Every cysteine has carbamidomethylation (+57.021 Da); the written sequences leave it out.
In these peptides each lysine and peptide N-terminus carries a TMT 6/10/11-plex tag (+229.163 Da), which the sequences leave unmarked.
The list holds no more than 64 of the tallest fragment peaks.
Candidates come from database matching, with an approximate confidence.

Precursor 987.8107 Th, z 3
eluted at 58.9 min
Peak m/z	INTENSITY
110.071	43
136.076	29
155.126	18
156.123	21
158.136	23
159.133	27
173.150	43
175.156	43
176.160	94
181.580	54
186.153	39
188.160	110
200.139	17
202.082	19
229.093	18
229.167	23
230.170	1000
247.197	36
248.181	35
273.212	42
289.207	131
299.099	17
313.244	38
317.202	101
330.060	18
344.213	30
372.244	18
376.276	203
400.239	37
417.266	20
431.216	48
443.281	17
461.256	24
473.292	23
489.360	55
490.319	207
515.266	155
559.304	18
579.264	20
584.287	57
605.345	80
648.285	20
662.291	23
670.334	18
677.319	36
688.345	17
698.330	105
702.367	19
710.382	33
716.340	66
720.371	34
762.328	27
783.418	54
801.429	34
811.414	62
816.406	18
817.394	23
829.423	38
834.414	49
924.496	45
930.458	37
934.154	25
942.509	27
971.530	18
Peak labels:
376.28 → y1 +K
490.32 → y2 +N
605.35 → y3 +D
720.37 → y4 +D
834.41 → y5 +N
710.38 → y8²⁺ +NNK
317.20 → b1 +S
579.26 → b3 +M[Oxidation]D
473.29 → y2-NH3
702.37 → y4-H2O
816.41 → y5-H2O
817.39 → y5-NH3
400.24 → b2-CH4SO
515.27 → b3-CH4SO
648.29 → b4-H3PO4
762.33 → b5-H3PO4
289.21 → a1
230.17 → whole tag
Best match: SM[Oxidation]DS[Phospho]NIIINNDNNKNDDNK
Certainty: firm, 99%
Close rivals: none
Mods: oxidation on M2 and phosphorylation on S4 | Error: -1.8 ppm | Explained intensity: 56% | Bonds covered: 8 of 18 | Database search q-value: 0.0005 | Protein's organism: Plasmodium falciparum | Order taken from the database: M2-D3, S4-D11, N12-K14

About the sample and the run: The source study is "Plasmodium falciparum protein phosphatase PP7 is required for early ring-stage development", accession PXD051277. Species: Plasmodium falciparum 3D7. The sample: strain: 3D7 DiCre PP7-HA:loxP; material: schizonts (saponin-lysed parasite pellet); medium: RPMI 1640 with Albumax II in human erythrocytes; extract: SMOAC phosphopeptide enrichment, basic reversed-phase fractionation; tmt channels: vehicle (DMSO) vs rapamycin-induced PP7 disruption, 5 each; fraction: fraction 4. Digestion protease: trypsin. The peptide ions were fragmented by HCD; the mass spectrometer was Orbitrap Eclipse.